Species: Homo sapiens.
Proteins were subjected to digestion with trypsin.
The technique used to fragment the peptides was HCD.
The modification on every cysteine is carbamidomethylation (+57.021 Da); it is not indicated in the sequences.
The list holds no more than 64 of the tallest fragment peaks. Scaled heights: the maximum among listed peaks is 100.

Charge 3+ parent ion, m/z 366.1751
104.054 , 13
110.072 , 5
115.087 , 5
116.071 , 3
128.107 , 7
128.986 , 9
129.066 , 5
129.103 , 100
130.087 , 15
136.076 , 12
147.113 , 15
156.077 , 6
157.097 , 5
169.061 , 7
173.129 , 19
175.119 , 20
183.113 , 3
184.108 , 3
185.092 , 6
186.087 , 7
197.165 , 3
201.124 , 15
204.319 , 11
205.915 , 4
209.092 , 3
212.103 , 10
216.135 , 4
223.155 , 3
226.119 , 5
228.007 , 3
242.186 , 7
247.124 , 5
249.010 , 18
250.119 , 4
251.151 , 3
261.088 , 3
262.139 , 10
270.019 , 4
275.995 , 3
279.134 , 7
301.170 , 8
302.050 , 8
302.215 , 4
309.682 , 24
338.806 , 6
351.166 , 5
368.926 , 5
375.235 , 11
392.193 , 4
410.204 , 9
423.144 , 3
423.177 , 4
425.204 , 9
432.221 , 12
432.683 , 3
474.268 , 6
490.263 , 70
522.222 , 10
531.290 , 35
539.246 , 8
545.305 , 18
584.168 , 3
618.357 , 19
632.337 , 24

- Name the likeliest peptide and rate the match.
  SKPNMNYDK
Probability correct: 99%

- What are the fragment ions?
  y1-18 (129.10), y1-17 (130.09), y1 (147.11), imm M (104.05), imm Y (136.08), y4-17 (522.22), y2 (262.14), y3 (425.20), b4-17 (410.20), y4 (539.25), b3(2+) (157.10), b2 (216.14), y7-17(2+) (432.68)

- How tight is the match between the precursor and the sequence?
  Error +1.4 ppm vs. calculated m/z 366.1746.

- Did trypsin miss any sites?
  The peptide contains none.